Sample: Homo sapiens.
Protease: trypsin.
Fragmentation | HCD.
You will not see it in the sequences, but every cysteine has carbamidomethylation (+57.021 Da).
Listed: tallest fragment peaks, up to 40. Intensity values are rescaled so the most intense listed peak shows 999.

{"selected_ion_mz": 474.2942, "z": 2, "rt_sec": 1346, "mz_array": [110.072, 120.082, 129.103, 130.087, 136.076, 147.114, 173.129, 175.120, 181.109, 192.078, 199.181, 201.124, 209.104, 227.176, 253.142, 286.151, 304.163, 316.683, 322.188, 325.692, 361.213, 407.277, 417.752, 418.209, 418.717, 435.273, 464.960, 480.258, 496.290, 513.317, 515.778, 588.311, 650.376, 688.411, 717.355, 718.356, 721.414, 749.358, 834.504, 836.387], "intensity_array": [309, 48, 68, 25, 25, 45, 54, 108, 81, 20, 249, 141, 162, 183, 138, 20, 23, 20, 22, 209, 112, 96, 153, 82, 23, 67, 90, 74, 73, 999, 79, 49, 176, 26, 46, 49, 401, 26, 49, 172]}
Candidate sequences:
* LLAHPLQR (confidence 0.99)
Calculated mass: 946.5712 Da
Precursor mass error: +2.8 ppm
Intensity explained: 72%
Cleavages seen: 5 of 7
From protein: BRISC and BRCA1-A complex member 1 (BABAM1, Q9NWV8)
Location: 298-305
Organism: Homo sapiens
Assigned peaks: 513.317: y4 | 721.414: y6 | 110.072: imm. H | 199.181: a2 | 325.692: y5^2 | 227.176: b2 | 650.376: y5 | 209.104: int AH | 417.752: y7^2 | 361.213: y6^2 | 175.120: y1 | 407.277: a4 | 181.109: int AH-CO | 496.290: y4-NH3 | 435.273: b4 | 834.504: y7 | 322.188: int LAH | 286.151: y2-NH3